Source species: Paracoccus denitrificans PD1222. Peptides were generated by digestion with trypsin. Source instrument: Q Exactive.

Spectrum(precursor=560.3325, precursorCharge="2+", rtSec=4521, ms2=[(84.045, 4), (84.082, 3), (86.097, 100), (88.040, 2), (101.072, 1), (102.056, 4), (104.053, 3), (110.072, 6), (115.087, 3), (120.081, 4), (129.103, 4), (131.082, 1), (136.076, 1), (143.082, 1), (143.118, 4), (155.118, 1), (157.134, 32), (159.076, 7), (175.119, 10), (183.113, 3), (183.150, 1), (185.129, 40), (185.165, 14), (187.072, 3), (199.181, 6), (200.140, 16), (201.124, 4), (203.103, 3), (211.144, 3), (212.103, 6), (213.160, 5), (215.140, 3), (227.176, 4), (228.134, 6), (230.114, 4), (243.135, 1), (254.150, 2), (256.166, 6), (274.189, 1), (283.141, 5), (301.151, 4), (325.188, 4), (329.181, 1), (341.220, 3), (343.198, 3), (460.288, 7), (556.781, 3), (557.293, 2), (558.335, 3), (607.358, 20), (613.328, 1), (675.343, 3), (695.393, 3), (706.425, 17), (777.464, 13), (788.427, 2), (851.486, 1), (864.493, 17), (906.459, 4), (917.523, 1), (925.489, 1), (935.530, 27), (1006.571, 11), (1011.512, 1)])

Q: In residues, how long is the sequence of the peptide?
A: Residue count: 11.

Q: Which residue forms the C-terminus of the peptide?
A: Residue: arginine (R).

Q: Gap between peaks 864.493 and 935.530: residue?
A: The step is 71.037; alanine (A) has residue mass 71.037 and matches it.

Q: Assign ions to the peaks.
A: {"y1": 175.119, "y2": 274.189, "y4": 460.288, "y5": 607.358, "y6": 706.425, "y7": 777.464, "y8": 864.493, "y9": 935.530, "y10": 1006.571, "b2": 185.129, "b3": 256.166, "b4": 343.198, "y9-18": 917.523, "b4-18": 325.188, "a2": 157.134, "internal-AA-28": 115.087, "internal-AS-28": 131.082, "internal-AA": 143.082, "internal-AS": 159.076, "internal-AAS-18": 212.103, "internal-AAS": 230.114, "internal-AASA": 301.151, "internal-ASAV": 329.181, "Imm-L/I": 86.097, "Imm-F": 120.081}

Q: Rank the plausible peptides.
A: IAASAVFSVVR
Confidence: 99%
Further peaks fit a co-eluting peptide: NLILLTC(+57.02)GVHGNVIR/3 at m/z 560.32, with b2 228.134, b3 341.220, y5 558.335, y6 695.393, y8 851.486, y9 1011.512